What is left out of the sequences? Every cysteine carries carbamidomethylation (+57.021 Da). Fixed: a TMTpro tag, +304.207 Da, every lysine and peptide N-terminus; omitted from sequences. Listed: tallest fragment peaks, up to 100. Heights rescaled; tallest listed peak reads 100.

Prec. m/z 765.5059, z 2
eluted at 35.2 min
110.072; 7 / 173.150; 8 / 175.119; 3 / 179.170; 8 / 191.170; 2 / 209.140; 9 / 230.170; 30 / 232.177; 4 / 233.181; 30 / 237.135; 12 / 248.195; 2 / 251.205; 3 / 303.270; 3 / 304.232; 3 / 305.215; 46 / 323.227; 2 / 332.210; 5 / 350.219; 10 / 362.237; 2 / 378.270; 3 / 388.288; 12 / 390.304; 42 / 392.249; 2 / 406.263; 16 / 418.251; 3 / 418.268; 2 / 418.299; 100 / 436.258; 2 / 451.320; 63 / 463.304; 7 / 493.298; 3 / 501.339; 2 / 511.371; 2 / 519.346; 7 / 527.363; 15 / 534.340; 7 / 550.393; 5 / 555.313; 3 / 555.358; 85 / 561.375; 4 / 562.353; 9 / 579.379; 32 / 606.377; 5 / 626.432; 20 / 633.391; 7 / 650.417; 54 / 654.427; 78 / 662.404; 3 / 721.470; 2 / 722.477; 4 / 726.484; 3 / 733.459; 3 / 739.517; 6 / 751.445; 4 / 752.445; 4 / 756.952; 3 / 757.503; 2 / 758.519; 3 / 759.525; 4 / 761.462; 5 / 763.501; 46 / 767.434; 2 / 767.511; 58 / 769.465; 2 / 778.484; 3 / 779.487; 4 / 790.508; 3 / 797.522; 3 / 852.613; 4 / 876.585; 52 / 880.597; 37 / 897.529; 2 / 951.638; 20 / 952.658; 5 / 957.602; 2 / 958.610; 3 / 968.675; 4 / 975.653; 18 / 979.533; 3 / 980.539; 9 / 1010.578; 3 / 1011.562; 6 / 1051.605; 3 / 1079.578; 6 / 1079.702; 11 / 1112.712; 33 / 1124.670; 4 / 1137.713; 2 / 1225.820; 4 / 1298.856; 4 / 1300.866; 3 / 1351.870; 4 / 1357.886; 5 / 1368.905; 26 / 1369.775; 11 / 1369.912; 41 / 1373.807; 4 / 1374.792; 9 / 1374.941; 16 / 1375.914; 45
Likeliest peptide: IHVILAQK (high)
Mods: only the fixed ones
Error: +1.4 ppm
Matched intensity: 64%
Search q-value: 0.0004
Source protein: Mini-chromosome maintenance complex-binding protein (MCMBP, Q9BTE3)
Position in protein: 307-314
Species: Homo sapiens
Observed mass: 1528.997 Da
Peak labels: 451.32 y1, 579.38 y2, 650.42 y3, 763.50 y4, 876.59 y5, 975.65 y6, 1112.71 y7, 418.30 b1, 555.36 b2, 654.43 b3, 767.51 b4, 880.60 b5, 951.64 b6, 562.35 y2-NH3, 633.39 y3-NH3, 390.30 a1, 527.36 a2, 626.43 a3, 739.52 a4, 209.14 HV-CO internal, 237.14 HV internal, 350.22 HVI internal, 463.30 HVIL internal, 110.07 imm. H, 305.22 whole tag

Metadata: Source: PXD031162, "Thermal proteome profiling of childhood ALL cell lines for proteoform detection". The sample material stems from Homo sapiens. Sample details: material: cells; health: childhood B cell precursor acute lymphoblastic leukemia; extract: soluble protein after heat treatment; fraction: 56. Cleavage enzyme: trypsin. The instrument in this experiment was Q Exactive HF; ions were fragmented by HCD.